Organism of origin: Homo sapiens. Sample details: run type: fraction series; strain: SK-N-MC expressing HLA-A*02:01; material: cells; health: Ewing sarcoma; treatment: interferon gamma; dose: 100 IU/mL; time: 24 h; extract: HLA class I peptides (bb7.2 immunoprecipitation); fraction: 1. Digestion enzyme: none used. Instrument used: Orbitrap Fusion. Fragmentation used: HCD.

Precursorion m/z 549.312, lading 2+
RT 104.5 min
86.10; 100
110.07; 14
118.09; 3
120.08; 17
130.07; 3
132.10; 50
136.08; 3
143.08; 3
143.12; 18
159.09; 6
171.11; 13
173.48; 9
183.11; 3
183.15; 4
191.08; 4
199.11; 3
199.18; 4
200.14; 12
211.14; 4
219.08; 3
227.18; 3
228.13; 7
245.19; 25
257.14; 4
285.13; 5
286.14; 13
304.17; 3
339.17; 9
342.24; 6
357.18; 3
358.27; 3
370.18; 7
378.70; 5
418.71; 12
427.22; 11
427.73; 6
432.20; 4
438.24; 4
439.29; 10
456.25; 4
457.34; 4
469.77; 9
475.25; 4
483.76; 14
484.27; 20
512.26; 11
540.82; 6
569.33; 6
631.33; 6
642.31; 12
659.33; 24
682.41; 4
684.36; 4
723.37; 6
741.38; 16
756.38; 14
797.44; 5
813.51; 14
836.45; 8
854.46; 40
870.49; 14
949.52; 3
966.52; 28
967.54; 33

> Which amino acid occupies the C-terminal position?
Leucine or isoleucine [L/I].

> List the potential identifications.
NLFHFPPLI
Chance of being right: 99%
Alternatives: nothing close

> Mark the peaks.
86.10: imm(L/I), 110.07: imm(H), 120.08: imm(F), 132.10: y1+, 183.15: internal PL-CO, 200.14: a2+, 211.14: internal PL, 227.18: y2-H2O+, 228.13: b2+, 245.19: y2+, 257.14: internal FH-CO, 285.13: internal FH, 342.24: y3+, 370.18: b6-NH3++, 378.70: b6++, 418.71: b7-NH3++, 427.22: b7++, 432.20: internal FHF, 439.29: y4+, 475.25: b8-NH3++, 483.76: b8++, 512.26: b4+, 631.33: a5+, 642.31: b5-NH3+, 659.33: b5+, 756.38: b6+, 870.49: y7+, 966.52: b8+
Probable second peptide in the scan: GLDPTGTVILL (2+), giving 171.11: b2+, 286.14: b3+, 358.27: y3+, 457.34: y4+, 741.38: b8+, 813.51: y8+, 854.46: b9+